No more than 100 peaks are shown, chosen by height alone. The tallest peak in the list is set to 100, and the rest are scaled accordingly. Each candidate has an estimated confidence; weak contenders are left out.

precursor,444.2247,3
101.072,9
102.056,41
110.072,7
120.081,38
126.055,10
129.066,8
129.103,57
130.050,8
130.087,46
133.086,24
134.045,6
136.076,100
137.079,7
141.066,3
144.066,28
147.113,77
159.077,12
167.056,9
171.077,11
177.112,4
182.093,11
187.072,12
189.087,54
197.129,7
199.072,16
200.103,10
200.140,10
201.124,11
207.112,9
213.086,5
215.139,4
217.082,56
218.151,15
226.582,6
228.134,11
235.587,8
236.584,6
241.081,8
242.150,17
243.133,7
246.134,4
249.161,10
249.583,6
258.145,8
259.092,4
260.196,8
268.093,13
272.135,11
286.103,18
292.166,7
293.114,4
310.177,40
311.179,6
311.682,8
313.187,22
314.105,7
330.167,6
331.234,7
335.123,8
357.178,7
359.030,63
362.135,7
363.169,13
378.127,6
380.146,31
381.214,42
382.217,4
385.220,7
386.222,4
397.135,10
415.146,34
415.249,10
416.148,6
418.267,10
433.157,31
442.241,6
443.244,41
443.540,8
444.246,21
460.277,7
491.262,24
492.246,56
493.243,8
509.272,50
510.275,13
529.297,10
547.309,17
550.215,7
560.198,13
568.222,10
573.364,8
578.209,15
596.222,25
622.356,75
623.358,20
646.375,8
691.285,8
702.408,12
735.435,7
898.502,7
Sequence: DTSEYIIQAYK - 0.99
Precursor error: +5.3 ppm | Explained intensity: 61% | Bond coverage: 8 of 10 | Source protein: N-alpha-acetyltransferase 25, NatB auxiliary subunit (NAA25, Q14CX7) | Protein positions: 576-586 | Order taken from the database: D1-T2, S3-E4
Identified fragments: 101.072: immonium Q; 102.056: immonium E; 129.103: y1-H2O; 130.087: y1-NH3; 136.076: immonium Y; 137.079: immonium Y M+1; 147.113: y1; 189.087: a2; 199.072: b2-H2O; 200.103: QA internal; 217.082: b2; 242.150: IQ internal; 286.103: b3-H2O; 292.166: y2-H2O; 293.114: EY internal; 310.177: y2; 311.179: y2 M+1; 311.682: y5++; 313.187: IQA internal; 362.135: SEY-H2O internal; 363.169: QAY internal; 380.146: SEY internal; 381.214: y3; 382.217: y3 M+1; 415.146: b4-H2O; 416.148: b4-H2O M+1; 433.157: b4; 491.262: y4-H2O; 492.246: y4-NH3; 509.272: y4; 510.275: y4 M+1; 568.222: a5; 578.209: b5-H2O; 596.222: b5; 622.356: y5; 623.358: y5 M+1; 735.435: y6; 898.502: y7

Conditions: Sample organism: Homo sapiens. Sample conditions: material: colorectal tissue, microdissected cells (FFPE); clinical group: adenoma. Protease used: trypsin. The spectra were recorded with HCD fragmentation.